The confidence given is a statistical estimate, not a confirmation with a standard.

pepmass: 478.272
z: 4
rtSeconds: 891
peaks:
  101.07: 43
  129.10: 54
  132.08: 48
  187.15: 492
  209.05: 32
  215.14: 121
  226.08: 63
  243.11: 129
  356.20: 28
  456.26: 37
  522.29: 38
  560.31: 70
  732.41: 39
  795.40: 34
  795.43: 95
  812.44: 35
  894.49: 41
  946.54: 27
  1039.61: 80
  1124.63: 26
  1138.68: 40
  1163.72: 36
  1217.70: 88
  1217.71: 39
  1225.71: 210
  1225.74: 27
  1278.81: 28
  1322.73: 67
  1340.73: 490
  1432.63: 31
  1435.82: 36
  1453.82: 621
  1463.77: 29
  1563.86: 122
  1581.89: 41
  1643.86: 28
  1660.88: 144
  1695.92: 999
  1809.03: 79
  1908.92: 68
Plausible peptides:
* TLNQIDSVKVWPRRPT (prob. 99%)
PTMs: none; Explained intensity: 76%; Bond coverage: 10 of 15; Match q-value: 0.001; From protein: Alpha-2-HS-glycoprotein (AHSG, P12763); Protein positions: 59-74; Taxon: Bos taurus; Observed mass: 1909.059 Da
Fragment ions:
| m/z | ion |
|---|---|
| 187.15 | a2 |
| 215.14 | b2 |
| 356.20 | y3-NH3 |
| 456.26 | y7^2 |
| 795.43 | y6-NH3 |
| 812.44 | y6 |
| 894.49 | y7-NH3 |
| 1039.61 | y8 |
| 1138.68 | y9 |
| 1225.71 | y10 |
| 1322.73 | y11-H2O |
| 1340.73 | y11 |
| 1435.82 | y12-H2O |
| 1453.82 | y12 |
| 1563.86 | y13-H2O |
| 1581.89 | y13 |
| 1695.92 | y14 |
| 1809.03 | y15 |

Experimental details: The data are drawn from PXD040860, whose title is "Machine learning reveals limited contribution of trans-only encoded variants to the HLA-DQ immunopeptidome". This one is from Homo sapiens. Sample details: run type: fraction series; strain: IHW09084; material: HLA-homozygous B lymphoblastoid cells; medium: RPMI with 15% fetal bovine serum and sodium pyruvate; extract: HLA-DQ-bound peptides (SPVL3 antibody affinity eluate); fraction: RP-HPLC fraction 20. Sample preparation did not include digestion with a protease. Analysis was carried out on TripleTOF 5600.